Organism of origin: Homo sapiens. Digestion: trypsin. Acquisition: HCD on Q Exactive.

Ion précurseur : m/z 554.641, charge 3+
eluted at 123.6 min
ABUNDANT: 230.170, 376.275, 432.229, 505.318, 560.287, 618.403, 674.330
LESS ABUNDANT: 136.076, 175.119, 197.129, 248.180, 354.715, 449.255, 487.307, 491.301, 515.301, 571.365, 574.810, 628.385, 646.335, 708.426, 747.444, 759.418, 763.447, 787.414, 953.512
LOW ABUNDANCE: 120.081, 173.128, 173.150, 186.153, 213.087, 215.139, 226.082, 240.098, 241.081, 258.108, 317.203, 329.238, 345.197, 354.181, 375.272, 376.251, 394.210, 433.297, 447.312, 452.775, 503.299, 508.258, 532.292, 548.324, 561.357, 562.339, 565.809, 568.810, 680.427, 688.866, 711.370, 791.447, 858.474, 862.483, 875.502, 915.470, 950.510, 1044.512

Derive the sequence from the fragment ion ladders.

The precursor has m/z 554.641 and charge 3+, which gives a neutral mass of 1660.901 Da.

From the C-terminus, the y series, with water plus one proton (19.018) as its origin:
y1 376.275: +357.257 = K(+229.16)
y2 505.318: +129.043 = E
y3 618.403: +113.085 = L/I
y4 747.444: +129.041 = E
y5 875.502: +128.058 = Q
From the last y ion to the intact peptide (MH+): 786.41 = residues not identified by this step

In the b series, reading runs from the N-terminus and begins at a proton (1.007):
b1 317.203: +316.196 = S with the terminal +229.16
b2 432.229: +115.026 = D
b3 560.287: +128.058 = Q
b4 674.330: +114.043 = N
b5 787.414: +113.084 = L/I
b6 915.470: +128.056 = Q
b7 1044.512: +129.042 = E
From: last b ion; to: whole peptide (MH+ - H2O); difference: 599.39 = residues not identified by this step

It matches [TMT6plex]-SDQNLQELEK[TMT6plex], which is 1660.904 Da by calculation. Telling L from I takes more than these masses.

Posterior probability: 99%
Explained peaks:
ion	m/z
whole tag	230.170
internal QE-H2O	240.098
internal QE	258.108
b1	317.203
y1	376.275
b2	432.229
y2-H2O	487.307
y2	505.318
a3	532.292
b3	560.287
y3	618.403
a4	646.335
b4	674.330
y4	747.444
a5	759.418
b5	787.414
y5-NH3	858.474
y5	875.502
b6	915.470
b7	1044.512